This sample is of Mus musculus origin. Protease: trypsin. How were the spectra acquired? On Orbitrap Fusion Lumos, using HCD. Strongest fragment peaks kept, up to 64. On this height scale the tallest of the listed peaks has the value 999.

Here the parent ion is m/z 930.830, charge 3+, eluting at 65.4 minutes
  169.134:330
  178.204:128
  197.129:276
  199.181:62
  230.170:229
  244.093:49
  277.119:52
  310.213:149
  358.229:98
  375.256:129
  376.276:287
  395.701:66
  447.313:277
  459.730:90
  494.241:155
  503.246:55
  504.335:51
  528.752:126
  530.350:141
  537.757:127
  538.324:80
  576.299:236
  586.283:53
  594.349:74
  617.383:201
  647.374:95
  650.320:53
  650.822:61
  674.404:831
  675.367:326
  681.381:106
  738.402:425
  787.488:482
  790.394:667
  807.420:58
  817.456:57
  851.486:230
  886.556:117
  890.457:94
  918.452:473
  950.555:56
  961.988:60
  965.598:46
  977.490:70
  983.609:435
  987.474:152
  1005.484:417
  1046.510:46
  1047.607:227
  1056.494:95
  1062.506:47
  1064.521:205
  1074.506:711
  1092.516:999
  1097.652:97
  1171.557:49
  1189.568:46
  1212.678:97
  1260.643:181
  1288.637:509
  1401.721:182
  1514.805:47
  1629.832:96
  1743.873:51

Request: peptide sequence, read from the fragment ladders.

The precursor, m/z 930.830 with charge state 3+, has neutral mass 2789.468 Da.

y-ion series, C-terminus onward, starting at 19.018 (water plus a proton):
y1 376.276: +357.258 = K(+229.16)
y2 447.313: +71.037 = A
y3 594.349: +147.036 = M(+15.99)
y4 681.381: +87.032 = S
y5 738.402: +57.021 = G
y6 851.486: +113.084 = L/I
y7 950.555: +99.069 = V
y8 1047.607: +97.052 = P
MH+ exceeds the last y ion by 1742.87, corresponding to a gap that this step does not resolve

The b-ion series, read from the N-terminus, with a start of 1.007 (one proton):
b1 358.229: +357.222 = Q with the terminal +229.16
b? 576.299: +218.070 = a gap consistent with A + M(+15.99), or M + S
b? 675.367: +99.068 = V
b? 790.394: +115.027 = D
b? 918.452: +128.058 = Q
b? 1005.484: +87.032 = S
b? 1092.516: +87.032 = S
b? 1189.568: +97.052 = P
b? 1288.637: +99.069 = V
b? 1401.721: +113.084 = L/I
b? 1514.805: +113.084 = L/I
b? 1629.832: +115.027 = D
b? 1743.873: +114.041 = N

These singly charged ions give only part of the sequence: (tmt)-Q{218.070}VDQSSPVLLDNPVLGSM(ox)AK(tmt). L stands for leucine or isoleucine, which have the same mass.

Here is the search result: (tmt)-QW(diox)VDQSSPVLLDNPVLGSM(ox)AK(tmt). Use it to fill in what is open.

218.070 Da is W(diox), whose residues add up to 218.069.
Total: 2789.468 Da calculated, 2789.468 Da from the precursor.

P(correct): 90%
Annotated peaks: y(1) 376.276, y(2) 447.313, y(3) 594.349, y(4) 681.381, y(5) 738.402, y(6) 851.486, y(7) 950.555, y(8) 1047.607, b(1) 358.229, b(2) 576.299, b(3) 675.367, b(4) 790.394, b(5) 918.452, b(6) 1005.484, b(7) 1092.516, b(8) 1189.568, b(9) 1288.637, b(10) 1401.721, b(11) 1514.805, b(12) 1629.832, b(13) 1743.873, y(3)-64 530.350, y(4)-64 617.383, y(5)-64 674.404, y(6)-64 787.488, y(7)-64 886.556, y(8)-64 983.609, y(9)-64 1097.652, y(10)-64 1212.678, b(6)-18 987.474, b(7)-18 1074.506, b(8)-18 1171.557, a(3) 647.374, a(5) 890.457, a(6) 977.490, a(7) 1064.521, a(9) 1260.643, internal PV-28 169.134, internal PV 197.129, internal DQ 244.093, internal PVL 310.213, internal PVLLD 538.324, cleaved tag 230.170